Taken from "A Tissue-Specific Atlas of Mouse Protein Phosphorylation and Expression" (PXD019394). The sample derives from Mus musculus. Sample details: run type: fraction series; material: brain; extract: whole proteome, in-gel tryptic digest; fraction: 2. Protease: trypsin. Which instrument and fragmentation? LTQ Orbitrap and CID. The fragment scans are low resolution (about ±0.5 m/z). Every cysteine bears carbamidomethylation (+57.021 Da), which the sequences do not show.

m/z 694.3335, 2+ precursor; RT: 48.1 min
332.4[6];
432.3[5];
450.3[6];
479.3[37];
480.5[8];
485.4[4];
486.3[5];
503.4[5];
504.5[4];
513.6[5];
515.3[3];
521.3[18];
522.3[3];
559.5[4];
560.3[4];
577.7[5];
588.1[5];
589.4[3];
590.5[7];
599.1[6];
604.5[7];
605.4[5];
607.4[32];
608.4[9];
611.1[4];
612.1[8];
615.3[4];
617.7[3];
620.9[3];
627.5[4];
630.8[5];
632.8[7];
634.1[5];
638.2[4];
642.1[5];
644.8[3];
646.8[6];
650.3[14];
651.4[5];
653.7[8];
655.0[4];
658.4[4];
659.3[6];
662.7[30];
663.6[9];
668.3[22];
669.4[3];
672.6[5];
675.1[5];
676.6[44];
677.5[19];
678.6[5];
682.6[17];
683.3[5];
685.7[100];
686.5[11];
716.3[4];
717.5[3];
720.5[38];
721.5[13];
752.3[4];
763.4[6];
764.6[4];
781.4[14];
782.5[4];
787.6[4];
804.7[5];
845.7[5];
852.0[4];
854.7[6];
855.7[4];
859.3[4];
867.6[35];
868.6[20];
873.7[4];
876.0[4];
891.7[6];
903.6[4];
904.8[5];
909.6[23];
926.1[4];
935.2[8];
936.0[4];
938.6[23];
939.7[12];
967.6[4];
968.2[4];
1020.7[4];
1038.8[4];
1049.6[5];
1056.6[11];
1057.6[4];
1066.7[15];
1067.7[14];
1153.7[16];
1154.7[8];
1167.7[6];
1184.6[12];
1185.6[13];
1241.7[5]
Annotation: 332.4 [y3 +QGK]; 479.3 [y4 +F]; 607.4 [y5 +Q]; 720.5 [y6 +L]; 867.6 [y7 +F]; 938.6 [y8 +A]; 1066.7 [y9 +Q]; 1153.7 [y10 +S]; 450.3 [b4]; 521.3 [b5 +A]; 668.3 [b6 +F]; 781.4 [b7 +L]; 909.6 [b8 +Q]; 1056.6 [b9 +F]; 1184.6 [b10 +Q]; 1241.7 [b11 +G]; 589.4 [y5-H2O]; 1049.6 [y9-NH3]; 612.1 [y11-H2O++]; 432.3 [b4-H2O]; 650.3 [b6-H2O]; 763.4 [b7-H2O]; 685.7 [prec-H2O++]; 480.5 [y4 isotope]; 522.3 [b5 isotope]; 608.4 [y5 isotope]; 669.4 [b6 isotope]; 721.5 [y6 isotope]; 782.5 [b7 isotope]; 868.6 [y7 isotope]; 939.7 [y8 isotope]; 1057.6 [b9 isotope]; 1154.7 [y10 isotope]
Proposed sequence: M[Oxidation]SSQAFLQFQGK, strong
PTMs: oxidation on M1 | Molecular formula: C61H94N16O19S | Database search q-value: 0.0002 | Protein: Ral GTPase-activating protein subunit alpha-1 (Ralgapa1, Q6GYP7) | Residues: 595-606 | Precursor neutral mass: 1386.652 Da | Residues whose order the peaks leave open: M1-S2